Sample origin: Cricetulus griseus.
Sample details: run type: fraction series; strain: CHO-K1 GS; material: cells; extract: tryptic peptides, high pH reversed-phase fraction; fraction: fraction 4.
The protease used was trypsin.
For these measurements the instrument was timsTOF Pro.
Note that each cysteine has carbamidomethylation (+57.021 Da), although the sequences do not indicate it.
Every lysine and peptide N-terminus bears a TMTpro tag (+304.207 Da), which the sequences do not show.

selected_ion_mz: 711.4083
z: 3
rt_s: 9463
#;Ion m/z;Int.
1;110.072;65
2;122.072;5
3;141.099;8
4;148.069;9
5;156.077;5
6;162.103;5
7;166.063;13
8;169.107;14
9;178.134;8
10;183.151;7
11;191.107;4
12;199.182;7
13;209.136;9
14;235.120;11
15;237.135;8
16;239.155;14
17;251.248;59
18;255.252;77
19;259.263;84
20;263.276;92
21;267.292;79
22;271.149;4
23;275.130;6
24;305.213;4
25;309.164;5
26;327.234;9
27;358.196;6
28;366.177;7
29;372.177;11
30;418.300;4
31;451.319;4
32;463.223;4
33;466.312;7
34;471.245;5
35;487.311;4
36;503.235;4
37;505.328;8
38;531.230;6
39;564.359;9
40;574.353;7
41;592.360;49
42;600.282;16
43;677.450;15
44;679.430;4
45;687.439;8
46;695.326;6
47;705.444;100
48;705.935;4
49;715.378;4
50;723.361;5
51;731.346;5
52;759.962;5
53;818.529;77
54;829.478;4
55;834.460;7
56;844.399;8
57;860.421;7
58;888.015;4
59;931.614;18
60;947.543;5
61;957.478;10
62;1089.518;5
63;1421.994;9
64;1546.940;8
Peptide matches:
- LSSLIILMPHHVEPLE	almost certain, 99%
PTMs: only the fixed ones; Formula: C92[13C]7H163N21[15N]2O26S; Calculated mass: 2131.2036 Da; Share of listed intensity explained: 40%; Bonds covered: 10 of 15; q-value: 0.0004; Observed mass: 2131.203 Da; Order not shown by the fragments: L7-M8, H11-E13, P14-E16
Peak annotations: 110.072 [H immonium], 305.213 [cleaved tag], 358.196 [y3], 366.177 [int. HVE], 372.177 [int. PHH], 418.300 [b1], 471.245 [int. PHHV], 487.311 [b2-H2O], 503.235 [int. HHVE], 505.328 [b2], 564.359 [a3], 574.353 [b3-H2O], 592.360 [b3], 677.450 [a4], 687.439 [b4-H2O], 705.444 [b4], 723.361 [y6], 818.529 [b5], 860.421 [y7], 888.015 [b13 2+], 931.614 [b6], 957.478 [y8]